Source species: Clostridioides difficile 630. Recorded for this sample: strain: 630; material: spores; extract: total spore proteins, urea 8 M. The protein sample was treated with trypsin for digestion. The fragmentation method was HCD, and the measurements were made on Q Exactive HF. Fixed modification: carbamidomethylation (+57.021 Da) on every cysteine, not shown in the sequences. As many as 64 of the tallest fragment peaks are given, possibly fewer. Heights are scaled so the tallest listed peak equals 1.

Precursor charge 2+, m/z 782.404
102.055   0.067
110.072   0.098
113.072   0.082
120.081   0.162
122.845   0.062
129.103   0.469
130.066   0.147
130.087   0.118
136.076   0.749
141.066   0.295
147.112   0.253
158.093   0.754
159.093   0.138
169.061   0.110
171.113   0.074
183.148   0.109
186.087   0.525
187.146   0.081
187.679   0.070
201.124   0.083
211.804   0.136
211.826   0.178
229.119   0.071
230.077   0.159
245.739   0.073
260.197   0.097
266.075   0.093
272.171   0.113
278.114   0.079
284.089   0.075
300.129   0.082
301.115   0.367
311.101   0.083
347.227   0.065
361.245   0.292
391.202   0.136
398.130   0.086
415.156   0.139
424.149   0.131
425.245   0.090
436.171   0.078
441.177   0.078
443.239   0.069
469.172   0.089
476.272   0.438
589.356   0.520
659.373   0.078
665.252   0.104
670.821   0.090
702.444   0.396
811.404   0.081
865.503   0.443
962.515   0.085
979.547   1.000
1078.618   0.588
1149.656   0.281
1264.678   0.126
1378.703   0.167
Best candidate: NANDAVNYIIDTLK - confident
Elemental formula: C68H110N18O24 | Calculated monoisotopic mass: 1562.7940 Da | Backbone bonds with an ion: 12 of 13 | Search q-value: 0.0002 | Source protein: Copper transporter (CD630_12160, Q18B78) | Position in protein: 150-163 | Taxon: Clostridioides difficile
Peak assignments:
m/z 979.547: y8
m/z 158.093: a2
m/z 136.076: immonium Y
m/z 1078.618: y9
m/z 186.087: b2
m/z 589.356: y5
m/z 129.103: y1-H2O
m/z 865.503: y7
m/z 476.272: y4
m/z 702.444: y6
m/z 301.115: int AND
m/z 361.245: y3
m/z 1149.656: y10
m/z 147.112: y1
m/z 230.077: int ND
m/z 415.156: b4
m/z 1264.678: y11
m/z 130.087: y1-NH3
m/z 169.061: b2-NH3
m/z 260.197: y2
m/z 469.172: b5-NH3
m/z 398.130: b4-NH3
m/z 962.515: y8-NH3
m/z 201.124: int ID-CO
m/z 300.129: b3
m/z 278.114: int NY
m/z 171.113: int AV
m/z 229.119: int ID